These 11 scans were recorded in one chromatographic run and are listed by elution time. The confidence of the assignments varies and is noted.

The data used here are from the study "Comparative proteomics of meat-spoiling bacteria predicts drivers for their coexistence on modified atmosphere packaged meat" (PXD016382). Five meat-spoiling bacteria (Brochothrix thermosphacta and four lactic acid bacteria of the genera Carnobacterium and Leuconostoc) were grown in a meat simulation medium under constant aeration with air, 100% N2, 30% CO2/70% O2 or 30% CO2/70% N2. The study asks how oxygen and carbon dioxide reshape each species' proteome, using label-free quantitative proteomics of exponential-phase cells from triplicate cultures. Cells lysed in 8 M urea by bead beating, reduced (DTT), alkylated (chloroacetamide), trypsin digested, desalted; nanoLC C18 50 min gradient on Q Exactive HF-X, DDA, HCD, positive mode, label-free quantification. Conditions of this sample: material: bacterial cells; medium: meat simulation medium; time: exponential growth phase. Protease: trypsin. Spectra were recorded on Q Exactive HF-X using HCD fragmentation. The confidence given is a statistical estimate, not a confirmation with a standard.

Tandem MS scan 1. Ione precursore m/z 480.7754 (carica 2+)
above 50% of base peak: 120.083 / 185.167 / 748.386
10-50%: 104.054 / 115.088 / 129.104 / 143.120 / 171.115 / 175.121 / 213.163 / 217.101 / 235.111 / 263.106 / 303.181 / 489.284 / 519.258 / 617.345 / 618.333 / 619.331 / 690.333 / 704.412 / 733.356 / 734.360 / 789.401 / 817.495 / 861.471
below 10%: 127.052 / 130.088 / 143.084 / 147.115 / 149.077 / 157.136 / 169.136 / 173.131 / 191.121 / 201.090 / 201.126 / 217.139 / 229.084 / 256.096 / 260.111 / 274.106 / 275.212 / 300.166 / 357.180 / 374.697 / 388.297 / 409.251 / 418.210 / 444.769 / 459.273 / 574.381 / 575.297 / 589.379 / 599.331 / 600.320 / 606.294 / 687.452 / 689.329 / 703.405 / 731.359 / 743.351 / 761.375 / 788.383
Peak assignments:
175.121,y1
489.284,y4
617.345,y5
748.386,y6
374.697,y6++
861.471,y7
213.163,b2
599.331,y5-H2O
600.320,y5-NH3
731.359,y6-NH3
185.167,a2
104.054,imm. M
Best match: VLMQSQVR
P(correct): 99%
Alternative assignments: none
Molecular formula: C40H73N13O12S | Precursor error: +14.6 ppm | Share of listed intensity explained: 34% | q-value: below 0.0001

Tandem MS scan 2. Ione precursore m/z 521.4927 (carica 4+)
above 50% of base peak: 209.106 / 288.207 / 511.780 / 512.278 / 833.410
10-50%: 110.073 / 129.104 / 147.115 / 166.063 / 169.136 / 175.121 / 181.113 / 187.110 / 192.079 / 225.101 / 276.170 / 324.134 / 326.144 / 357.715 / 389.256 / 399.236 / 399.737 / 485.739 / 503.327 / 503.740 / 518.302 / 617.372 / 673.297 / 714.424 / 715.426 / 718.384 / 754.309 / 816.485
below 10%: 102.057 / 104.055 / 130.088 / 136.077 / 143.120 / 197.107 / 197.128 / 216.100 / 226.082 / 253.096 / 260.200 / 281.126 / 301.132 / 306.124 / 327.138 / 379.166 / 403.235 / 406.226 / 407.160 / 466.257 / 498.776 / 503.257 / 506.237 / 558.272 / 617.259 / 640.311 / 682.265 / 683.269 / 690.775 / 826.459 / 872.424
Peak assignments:
147.115,y1
260.200,y2
503.327,y5
640.311,y11++
558.272,b5
673.297,b6
617.259,b10++
690.775,b11++
129.104,y1-H2O
130.088,y1-NH3
833.410,y8-NH3
682.265,b11-NH3++
102.057,imm. E
104.055,imm. M
110.073,imm. H
136.077,imm. Y
Best match: TREGNDMYHEM[Oxidation]AESGVLK
P(correct): 90%
Alternative assignments: none
Molecular formula: C85H135N25O32S2 | Precursor error: +13.0 ppm | Share of listed intensity explained: 19% | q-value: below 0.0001

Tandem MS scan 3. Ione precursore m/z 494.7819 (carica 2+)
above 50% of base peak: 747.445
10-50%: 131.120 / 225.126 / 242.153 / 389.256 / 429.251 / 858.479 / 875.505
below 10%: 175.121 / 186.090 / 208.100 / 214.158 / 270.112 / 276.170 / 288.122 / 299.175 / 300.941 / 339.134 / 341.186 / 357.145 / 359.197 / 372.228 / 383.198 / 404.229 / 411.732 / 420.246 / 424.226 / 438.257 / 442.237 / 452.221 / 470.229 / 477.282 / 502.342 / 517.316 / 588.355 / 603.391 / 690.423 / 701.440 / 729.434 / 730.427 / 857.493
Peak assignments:
175.121,y1
276.170,y2
404.229,y4
517.316,y5
588.355,y6
701.440,y7
288.122,b3
270.112,b3-H2O
383.198,b4-H2O
Best match: ESALAIGATR
P(correct): 75%
Alternative assignments: EASLALGATR [15%]
The evidence is split between these peptides.
Further peaks fit a co-eluting peptide: IQGSTILTR (2+), giving b2 242.153, b3 299.175, y3 389.256, y4 502.342, y5 603.391, y6 690.423, y7 747.445, y8 875.505

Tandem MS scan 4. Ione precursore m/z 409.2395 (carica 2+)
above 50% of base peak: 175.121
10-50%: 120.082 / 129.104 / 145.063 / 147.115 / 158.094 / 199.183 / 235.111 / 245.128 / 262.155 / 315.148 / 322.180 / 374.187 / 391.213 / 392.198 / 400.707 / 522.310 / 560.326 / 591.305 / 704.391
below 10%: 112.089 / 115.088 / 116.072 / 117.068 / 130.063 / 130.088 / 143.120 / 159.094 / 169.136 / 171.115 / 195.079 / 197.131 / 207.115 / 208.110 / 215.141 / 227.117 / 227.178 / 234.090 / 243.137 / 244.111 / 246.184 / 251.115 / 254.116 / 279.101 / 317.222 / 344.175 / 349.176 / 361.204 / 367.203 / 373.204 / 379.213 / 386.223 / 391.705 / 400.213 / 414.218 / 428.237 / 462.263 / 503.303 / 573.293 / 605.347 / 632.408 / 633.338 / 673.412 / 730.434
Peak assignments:
147.115,y1
246.184,y2
317.222,y3
503.303,y4
560.326,y5
673.412,y6
730.434,y7
145.063,b2
129.104,y1-H2O
130.088,y1-NH3
117.068,a2
159.094,imm. W
Best match: SGIGWAVK
P(correct): 90%
Alternative assignments: none
Molecular formula: C38H60N10O10 | Precursor error: +18.4 ppm | Share of listed intensity explained: 20% | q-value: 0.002
Further peaks fit a co-eluting peptide: ILELSDK (2+), giving b2 227.178, y3 349.176, y4 462.263, y5 591.305, y6 704.391

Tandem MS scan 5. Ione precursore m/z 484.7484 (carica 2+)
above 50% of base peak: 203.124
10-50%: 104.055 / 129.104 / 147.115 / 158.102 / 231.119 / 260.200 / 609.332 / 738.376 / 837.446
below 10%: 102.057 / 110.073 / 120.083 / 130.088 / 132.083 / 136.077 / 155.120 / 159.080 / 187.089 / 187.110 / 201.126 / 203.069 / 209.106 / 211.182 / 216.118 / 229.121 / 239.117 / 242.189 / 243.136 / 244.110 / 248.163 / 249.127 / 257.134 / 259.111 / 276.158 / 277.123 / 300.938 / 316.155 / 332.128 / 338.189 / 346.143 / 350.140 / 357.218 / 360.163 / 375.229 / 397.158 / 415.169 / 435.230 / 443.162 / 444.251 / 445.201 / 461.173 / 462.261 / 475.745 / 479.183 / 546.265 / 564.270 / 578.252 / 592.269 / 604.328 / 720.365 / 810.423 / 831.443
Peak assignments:
147.115,y1
260.200,y2
375.229,y3
462.261,y4
609.332,y5
738.376,y6
837.446,y7
231.119,b2
360.163,b3
129.104,y1-H2O
130.088,y1-NH3
242.189,y2-H2O
357.218,y3-H2O
444.251,y4-H2O
720.365,y6-H2O
203.124,a2
475.745,parent-H2O++
201.126,int. VE-CO
203.069,int. SD
229.121,int. VE
249.127,int. EF-CO
259.111,int. EF-H2O
277.123,int. EF
316.155,int. SDI
332.128,int. FSD-H2O
350.140,int. FSD
479.183,int. EFSD
102.057,imm. E
104.055,imm. M
120.083,imm. F
Best match: MVEFSDIK
P(correct): 99%
Alternative assignments: none
Molecular formula: C43H69N9O14S | Precursor error: +14.2 ppm | Share of listed intensity explained: 78% | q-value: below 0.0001

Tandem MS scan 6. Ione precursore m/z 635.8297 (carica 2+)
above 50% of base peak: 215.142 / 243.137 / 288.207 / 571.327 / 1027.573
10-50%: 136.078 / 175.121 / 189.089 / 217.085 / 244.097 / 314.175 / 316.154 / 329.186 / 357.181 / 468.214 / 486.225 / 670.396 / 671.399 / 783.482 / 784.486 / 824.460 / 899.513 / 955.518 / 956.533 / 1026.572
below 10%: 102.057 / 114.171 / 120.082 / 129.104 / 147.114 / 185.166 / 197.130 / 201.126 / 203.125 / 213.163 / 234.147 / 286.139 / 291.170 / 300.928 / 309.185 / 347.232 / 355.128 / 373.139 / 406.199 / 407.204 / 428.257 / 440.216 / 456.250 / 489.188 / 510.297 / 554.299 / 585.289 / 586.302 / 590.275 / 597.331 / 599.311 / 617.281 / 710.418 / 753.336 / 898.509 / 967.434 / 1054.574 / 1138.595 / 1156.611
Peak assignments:
147.114,y1
234.147,y2
347.232,y3
510.297,y4
597.331,y5
710.418,y6
824.460,y7
1054.574,y9
217.085,b2
316.154,b3
129.104,y1-H2O
189.089,a2
102.057,imm. E
136.078,imm. Y
Best match: SEVMNLSYLSK
P(correct): 90%
Alternative assignments: none
Molecular formula: C55H91N13O19S | Precursor error: +13.7 ppm | Share of listed intensity explained: 12% | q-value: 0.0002

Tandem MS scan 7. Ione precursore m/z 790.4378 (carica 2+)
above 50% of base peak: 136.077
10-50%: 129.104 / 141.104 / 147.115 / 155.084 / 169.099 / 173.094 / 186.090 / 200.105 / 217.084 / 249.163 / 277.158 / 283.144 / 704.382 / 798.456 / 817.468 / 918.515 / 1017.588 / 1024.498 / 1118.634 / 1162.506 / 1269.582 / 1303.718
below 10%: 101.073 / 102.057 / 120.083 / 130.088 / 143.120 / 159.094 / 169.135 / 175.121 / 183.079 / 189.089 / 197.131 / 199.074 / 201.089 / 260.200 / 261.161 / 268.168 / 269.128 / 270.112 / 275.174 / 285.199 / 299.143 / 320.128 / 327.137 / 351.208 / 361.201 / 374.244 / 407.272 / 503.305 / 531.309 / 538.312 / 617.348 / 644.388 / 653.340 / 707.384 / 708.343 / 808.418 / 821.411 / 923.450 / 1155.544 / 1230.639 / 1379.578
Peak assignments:
147.115,y1
275.174,y2
374.244,y3
617.348,y5
704.382,y6
817.468,y7
918.515,y8
1017.588,y9
1118.634,y10
1303.718,y12
277.158,b2
129.104,y1-H2O
130.088,y1-NH3
249.163,a2
186.090,int. GQ
101.073,imm. Q
136.077,imm. Y
159.094,imm. W
Best match: YLGQTVTLSGWVQK
P(correct): 99%
Alternative assignments: none
Molecular formula: C73H114N18O21 | Precursor error: +12.9 ppm | Share of listed intensity explained: 48% | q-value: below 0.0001
Further peaks fit a co-eluting peptide: AAGLNMTDAYNVWR (2+), giving y1 175.121, b3 200.105, y2 361.201, y6 808.418, y7 923.450, y8 1024.498, y9 1155.544, y10 1269.582

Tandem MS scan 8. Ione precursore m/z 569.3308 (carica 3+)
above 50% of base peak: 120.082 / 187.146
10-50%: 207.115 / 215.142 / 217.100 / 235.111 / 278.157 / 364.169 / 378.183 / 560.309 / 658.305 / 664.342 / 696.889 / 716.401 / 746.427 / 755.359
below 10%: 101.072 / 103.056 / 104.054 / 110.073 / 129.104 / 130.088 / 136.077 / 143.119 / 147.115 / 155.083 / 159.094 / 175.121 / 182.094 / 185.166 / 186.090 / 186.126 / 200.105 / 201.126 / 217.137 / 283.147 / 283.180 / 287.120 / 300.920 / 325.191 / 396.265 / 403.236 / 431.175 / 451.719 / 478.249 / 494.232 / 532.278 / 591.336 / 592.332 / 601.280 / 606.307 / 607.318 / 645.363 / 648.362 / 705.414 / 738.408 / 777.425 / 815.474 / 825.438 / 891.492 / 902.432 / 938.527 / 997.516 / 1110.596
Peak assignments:
175.121,y1
403.236,y3
532.278,y4
645.363,y5
716.401,y6
815.474,y7
592.332,b5
705.414,b6
891.492,b7
101.072,imm. Q
110.073,imm. H
159.094,imm. W
Best match: VVQHQIWVALELDR
P(correct): 90%
Alternative assignments: none
Molecular formula: C78H124N22O21 | Precursor error: +23.1 ppm | Share of listed intensity explained: 9% | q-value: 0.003
Further peaks fit a co-eluting peptide: QALSFLMATR (2+), giving b2 200.105, y4 478.249, y5 591.336, y6 738.408, y7 825.438, y8 938.527

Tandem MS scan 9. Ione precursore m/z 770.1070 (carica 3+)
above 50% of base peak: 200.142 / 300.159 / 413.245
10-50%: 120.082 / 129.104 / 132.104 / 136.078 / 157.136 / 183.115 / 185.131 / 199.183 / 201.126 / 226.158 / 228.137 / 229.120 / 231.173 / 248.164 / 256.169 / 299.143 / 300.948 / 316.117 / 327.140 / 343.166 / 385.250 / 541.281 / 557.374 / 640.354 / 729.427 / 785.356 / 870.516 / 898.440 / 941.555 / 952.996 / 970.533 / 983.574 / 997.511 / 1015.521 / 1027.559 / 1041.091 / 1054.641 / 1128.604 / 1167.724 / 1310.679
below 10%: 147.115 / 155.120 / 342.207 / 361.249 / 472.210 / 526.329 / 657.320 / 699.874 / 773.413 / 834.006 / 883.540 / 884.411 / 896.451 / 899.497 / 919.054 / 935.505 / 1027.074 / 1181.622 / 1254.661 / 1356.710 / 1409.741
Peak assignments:
147.115,y1
248.164,y2
361.249,y3
557.374,y5
870.516,y8
941.555,y9
1054.641,y10
1167.724,y11
834.006,y15++
883.540,y16++
919.054,y17++
983.574,y18++
1041.091,y19++
228.137,b2
343.166,b3
472.210,b4
129.104,y1-H2O
200.142,a2
316.117,int. DEA
Best match: NLDEAVEELKLIAGQQPVITK
P(correct): 99%
Alternative assignments: none
Molecular formula: C102H174N26O34 | Precursor error: +13.2 ppm | Share of listed intensity explained: 35% | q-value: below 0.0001
Further peaks fit a co-eluting peptide: ALDIIDEPKWEVL (2+), giving y1 132.104, b2 185.131, y2 231.173, b3 300.159, b4 413.245, b5 526.329, y8 1015.521, y9 1128.604, b11 1310.679

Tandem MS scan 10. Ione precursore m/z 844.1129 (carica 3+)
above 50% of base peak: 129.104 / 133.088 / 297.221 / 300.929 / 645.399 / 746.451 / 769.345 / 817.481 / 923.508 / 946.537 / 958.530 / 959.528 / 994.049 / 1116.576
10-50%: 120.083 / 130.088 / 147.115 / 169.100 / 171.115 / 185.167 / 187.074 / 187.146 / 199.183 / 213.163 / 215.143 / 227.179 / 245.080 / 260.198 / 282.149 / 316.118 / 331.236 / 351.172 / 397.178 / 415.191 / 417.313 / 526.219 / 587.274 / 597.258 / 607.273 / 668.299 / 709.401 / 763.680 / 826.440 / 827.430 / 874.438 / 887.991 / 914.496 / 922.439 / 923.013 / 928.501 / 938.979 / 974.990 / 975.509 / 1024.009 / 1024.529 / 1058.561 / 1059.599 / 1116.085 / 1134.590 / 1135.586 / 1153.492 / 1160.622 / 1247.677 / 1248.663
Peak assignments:
147.115,y1
260.198,y2
331.236,y3
645.399,y7
746.451,y8
817.481,y9
946.537,y10
1059.599,y11
709.401,y14++
923.013,y18++
958.530,y19++
994.049,y20++
1058.561,y21++
1116.085,y22++
187.074,b2
415.191,b4
129.104,y1-H2O
130.088,y1-NH3
928.501,y10-H2O
914.496,y18-NH3++
282.149,b3-H2O
397.178,b4-H2O
526.219,b5-H2O
597.258,b6-H2O
668.299,b7-H2O
316.118,int. DEA
923.508,y18++ isotope
Best match: EGLDEAAANELKETLEATGASVALK
P(correct): 99%
Alternative assignments: none
Molecular formula: C107H180N28O42 | Precursor error: +14.2 ppm | Share of listed intensity explained: 47% | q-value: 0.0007

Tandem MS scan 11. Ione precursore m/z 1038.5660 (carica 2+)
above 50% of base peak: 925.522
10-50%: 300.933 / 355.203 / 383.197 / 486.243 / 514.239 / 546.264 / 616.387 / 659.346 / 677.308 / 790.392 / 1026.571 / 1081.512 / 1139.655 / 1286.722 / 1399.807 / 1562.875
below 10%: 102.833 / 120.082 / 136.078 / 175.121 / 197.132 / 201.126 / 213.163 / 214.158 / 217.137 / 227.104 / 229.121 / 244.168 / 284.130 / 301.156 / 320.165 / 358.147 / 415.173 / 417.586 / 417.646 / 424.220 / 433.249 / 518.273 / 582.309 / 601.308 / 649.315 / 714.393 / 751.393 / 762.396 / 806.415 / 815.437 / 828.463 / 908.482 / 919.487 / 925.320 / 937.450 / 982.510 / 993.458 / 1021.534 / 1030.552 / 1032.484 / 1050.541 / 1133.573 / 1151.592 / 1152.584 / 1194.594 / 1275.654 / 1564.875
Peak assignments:
175.121,y1
616.387,y5
828.463,y7
925.522,y8
1026.571,y9
1139.655,y10
1286.722,y11
1399.807,y12
1562.875,y13
358.147,b3
415.173,b4
514.239,b5
677.308,b6
790.392,b7
937.450,b8
1050.541,b9
1151.592,b10
714.393,y6-NH3
1133.573,b10-H2O
486.243,a5
762.396,a7
201.126,int. DL-CO
227.104,int. PE
229.121,int. DL
284.130,int. PEG
320.165,int. GVY
383.197,int. PEGV
433.249,int. GVYI
546.264,int. PEGVY
659.346,int. PEGVYI
120.082,imm. F
136.078,imm. Y
Best match: MPEGVYIFLTPPDLTNLR
P(correct): 90%
Alternative assignments: none
Molecular formula: C96H150N22O27S | Precursor error: +19.9 ppm | Share of listed intensity explained: 72% | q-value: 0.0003